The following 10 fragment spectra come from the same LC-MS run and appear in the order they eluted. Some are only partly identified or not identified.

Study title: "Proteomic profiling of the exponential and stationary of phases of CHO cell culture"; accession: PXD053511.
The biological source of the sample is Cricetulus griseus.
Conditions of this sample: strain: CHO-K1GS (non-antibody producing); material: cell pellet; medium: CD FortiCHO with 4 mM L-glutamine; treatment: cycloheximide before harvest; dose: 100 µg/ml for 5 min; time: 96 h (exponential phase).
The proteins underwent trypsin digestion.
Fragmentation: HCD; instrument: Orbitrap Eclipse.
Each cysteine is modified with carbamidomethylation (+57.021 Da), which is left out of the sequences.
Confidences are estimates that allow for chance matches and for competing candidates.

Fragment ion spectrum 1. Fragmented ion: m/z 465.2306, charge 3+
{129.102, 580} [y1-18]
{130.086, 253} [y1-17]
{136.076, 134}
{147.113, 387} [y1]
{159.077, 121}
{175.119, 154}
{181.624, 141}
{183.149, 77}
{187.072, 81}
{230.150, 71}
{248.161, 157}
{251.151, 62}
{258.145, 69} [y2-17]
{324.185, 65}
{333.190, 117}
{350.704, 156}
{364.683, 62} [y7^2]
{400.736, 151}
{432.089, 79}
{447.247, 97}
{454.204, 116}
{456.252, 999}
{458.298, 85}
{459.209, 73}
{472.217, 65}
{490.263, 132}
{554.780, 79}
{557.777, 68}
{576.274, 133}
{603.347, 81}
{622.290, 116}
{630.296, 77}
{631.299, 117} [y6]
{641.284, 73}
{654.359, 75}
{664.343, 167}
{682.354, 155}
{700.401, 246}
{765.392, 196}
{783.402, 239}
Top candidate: ENHLTAPSGPDQK, 90%
Share of listed intensity explained: 23%
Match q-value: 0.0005

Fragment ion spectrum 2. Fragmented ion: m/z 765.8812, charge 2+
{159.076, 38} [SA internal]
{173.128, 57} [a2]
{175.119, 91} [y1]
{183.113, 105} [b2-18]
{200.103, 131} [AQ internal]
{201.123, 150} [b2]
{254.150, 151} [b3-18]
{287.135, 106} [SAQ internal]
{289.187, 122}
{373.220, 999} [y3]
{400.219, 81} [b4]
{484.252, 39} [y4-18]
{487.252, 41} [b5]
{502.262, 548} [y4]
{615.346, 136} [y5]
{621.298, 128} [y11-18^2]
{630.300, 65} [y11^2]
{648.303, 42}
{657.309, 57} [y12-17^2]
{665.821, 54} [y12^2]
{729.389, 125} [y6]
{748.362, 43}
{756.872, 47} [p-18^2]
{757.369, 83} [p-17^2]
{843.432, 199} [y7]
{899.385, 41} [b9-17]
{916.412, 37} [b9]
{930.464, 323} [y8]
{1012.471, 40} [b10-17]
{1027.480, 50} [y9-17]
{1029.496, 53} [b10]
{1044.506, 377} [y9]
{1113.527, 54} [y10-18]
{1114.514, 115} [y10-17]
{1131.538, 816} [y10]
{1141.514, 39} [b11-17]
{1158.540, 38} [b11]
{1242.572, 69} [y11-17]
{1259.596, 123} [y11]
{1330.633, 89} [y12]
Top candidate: LSAQSNSNNIEPTR, 99%
Share of listed intensity explained: 97%
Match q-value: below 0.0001

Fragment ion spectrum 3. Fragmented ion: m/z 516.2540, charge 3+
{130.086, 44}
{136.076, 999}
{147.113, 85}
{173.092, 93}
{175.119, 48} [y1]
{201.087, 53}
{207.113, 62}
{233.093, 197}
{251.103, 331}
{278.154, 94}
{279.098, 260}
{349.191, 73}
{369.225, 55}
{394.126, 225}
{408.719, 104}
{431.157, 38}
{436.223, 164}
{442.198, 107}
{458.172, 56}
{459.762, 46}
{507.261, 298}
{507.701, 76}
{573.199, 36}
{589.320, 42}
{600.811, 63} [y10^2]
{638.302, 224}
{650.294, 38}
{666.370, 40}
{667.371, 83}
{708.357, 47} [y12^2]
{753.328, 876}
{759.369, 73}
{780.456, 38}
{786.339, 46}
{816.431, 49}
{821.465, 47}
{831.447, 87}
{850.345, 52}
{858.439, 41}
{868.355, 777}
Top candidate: MSQGFINQHTVER, 90%
Share of listed intensity explained: 3%
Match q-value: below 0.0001
Probably mixed in: YDDMASAMK (2+, m/z 516.21): 147.11: y1; 278.15: y2; 279.10: b2; 349.19: y3; 394.13: b3; 436.22: y4; 507.26: y5; 638.30: y6; 753.33: y7; 868.36: y8

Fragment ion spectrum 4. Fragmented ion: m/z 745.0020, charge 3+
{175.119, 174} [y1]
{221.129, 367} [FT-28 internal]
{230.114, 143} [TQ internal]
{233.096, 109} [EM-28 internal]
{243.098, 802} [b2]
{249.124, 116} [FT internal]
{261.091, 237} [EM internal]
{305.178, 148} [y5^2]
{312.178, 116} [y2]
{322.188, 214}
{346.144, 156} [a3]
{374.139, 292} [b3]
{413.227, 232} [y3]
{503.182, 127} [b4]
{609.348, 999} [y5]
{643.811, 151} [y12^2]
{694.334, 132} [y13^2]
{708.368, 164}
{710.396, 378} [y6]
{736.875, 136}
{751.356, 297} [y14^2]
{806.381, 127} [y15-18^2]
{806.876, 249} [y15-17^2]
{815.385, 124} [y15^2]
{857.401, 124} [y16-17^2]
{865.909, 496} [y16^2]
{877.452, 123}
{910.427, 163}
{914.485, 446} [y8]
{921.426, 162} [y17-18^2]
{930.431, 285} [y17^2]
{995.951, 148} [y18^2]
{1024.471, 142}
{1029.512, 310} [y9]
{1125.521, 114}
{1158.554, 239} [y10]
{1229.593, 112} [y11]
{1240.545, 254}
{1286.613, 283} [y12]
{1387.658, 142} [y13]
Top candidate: [+42.0106]-AEMETQNTGAEDGFTPVTHR, 99%
Share of listed intensity explained: 86%
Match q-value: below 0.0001

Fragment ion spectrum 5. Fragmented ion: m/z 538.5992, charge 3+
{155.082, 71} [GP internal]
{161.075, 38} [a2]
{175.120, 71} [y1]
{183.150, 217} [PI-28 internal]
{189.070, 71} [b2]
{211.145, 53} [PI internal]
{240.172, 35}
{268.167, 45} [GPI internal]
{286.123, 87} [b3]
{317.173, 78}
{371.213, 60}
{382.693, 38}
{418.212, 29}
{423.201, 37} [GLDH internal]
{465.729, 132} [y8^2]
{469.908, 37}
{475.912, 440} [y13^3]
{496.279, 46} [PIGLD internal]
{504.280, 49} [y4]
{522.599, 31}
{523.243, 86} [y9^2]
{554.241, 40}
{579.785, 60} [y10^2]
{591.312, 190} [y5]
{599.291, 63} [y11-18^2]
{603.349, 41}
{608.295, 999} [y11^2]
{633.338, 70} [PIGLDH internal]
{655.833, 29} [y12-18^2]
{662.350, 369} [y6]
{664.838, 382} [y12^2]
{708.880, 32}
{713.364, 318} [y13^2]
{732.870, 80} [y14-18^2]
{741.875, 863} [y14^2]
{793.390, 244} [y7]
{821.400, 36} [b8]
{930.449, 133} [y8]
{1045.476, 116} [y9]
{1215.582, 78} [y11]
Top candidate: MGPIGLDHMASSIER, 85%; or MGPLGLDHMASSIER, 15%
Share of listed intensity explained: 93%
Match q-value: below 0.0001

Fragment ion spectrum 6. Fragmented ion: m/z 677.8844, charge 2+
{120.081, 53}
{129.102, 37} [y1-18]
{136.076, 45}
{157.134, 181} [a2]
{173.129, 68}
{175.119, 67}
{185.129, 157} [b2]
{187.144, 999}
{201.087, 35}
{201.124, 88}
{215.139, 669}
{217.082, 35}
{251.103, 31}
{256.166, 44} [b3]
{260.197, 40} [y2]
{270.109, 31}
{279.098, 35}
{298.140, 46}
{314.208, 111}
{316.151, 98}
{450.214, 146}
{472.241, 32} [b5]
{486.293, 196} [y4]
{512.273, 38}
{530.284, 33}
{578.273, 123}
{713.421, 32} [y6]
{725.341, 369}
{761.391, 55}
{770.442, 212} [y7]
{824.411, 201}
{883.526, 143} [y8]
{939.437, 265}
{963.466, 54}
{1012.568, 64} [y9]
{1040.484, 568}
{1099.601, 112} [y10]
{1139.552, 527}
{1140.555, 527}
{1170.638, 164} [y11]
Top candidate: AIASELGNLPELK, 99%
Share of listed intensity explained: 21%
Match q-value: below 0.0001
Probably mixed in: TIVTDVFQGSMR (2+, m/z 677.35): 175.12: y1; 215.14: b2; 314.21: b3; 450.21: y4; 530.28: b5; 578.27: y5; 725.34: y6; 824.41: y7; 939.44: y8; 1040.48: y9; 1139.55: y10

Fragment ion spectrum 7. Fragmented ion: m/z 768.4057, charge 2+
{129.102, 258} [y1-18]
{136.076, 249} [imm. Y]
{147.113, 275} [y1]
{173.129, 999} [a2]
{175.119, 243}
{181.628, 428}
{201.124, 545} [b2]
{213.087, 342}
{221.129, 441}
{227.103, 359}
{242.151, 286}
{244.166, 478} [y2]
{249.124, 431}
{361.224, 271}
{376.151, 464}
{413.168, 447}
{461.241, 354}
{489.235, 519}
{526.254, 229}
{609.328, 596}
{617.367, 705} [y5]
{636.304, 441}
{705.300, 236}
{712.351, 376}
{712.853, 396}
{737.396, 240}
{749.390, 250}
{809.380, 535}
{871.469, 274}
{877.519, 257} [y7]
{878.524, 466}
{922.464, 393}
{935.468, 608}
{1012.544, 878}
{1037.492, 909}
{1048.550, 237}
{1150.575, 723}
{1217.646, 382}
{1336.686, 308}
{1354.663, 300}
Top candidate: SIEDDVFIPLYPK, 90%
Share of listed intensity explained: 22%
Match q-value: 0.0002

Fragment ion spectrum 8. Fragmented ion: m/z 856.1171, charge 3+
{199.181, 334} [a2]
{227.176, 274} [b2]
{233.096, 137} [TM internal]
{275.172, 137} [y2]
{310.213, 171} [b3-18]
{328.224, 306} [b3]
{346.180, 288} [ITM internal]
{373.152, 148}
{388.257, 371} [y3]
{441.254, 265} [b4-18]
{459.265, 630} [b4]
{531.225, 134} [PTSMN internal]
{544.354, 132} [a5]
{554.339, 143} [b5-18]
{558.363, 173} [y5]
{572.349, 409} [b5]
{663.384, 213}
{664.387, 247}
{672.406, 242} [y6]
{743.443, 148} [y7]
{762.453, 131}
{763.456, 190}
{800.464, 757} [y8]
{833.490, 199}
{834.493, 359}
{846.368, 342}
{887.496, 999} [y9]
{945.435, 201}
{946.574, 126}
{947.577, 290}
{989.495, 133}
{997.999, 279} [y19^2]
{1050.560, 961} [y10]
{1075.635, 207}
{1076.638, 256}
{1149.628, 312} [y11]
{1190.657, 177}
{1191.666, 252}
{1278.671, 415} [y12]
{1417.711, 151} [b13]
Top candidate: IITMLPTSMNSVEVYSGANGILQK, 99%
Share of listed intensity explained: 70%
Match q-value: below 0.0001
Probably mixed in: EFNEDGALAVLQQFK (2+, m/z 854.93): 663.38: y5; 762.45: y6; 833.49: y7; 946.57: y8

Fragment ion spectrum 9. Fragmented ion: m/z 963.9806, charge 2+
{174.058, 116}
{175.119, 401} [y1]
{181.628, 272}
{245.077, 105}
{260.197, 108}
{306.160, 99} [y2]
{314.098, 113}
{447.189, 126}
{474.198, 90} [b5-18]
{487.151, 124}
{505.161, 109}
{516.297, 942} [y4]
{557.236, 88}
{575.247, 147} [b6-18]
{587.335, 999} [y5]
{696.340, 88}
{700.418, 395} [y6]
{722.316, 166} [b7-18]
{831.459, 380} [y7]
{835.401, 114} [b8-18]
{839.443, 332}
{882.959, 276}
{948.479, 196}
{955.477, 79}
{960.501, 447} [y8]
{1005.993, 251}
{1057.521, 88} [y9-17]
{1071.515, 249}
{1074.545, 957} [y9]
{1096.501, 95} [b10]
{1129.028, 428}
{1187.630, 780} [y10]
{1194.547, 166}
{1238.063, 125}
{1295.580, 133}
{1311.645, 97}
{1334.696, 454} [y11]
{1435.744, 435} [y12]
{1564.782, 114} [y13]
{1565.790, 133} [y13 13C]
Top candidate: AGFSETFLNEMIAPIMR, 99%
Share of listed intensity explained: 67%
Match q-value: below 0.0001

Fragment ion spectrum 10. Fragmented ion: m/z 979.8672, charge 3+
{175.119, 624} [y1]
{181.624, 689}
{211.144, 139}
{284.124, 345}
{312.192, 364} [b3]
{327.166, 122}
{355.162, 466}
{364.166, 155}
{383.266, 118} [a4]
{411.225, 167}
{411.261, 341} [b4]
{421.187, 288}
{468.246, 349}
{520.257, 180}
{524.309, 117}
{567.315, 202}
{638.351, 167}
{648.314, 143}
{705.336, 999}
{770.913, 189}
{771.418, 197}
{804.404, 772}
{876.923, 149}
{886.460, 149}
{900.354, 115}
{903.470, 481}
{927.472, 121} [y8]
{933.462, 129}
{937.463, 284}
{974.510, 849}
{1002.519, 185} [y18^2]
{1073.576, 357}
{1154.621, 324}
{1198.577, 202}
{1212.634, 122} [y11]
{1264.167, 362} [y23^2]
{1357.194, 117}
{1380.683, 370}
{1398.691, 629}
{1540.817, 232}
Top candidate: TPIVPLEALPYTLSMVATITSQHGIER, 60%
Probably mixed in: DEPPTLNGINFSIPEGALVAVVGQVGCGK (3+, m/z 980.17): 364.17: y3; 421.19: y4; 520.26: y5; 648.31: y6; 705.34: y7; 804.40: y8; 903.47: y9; 937.46: b9; 974.51: y10; 1073.58: y11; 1198.58: b11; 1398.69: b13; 1540.82: y16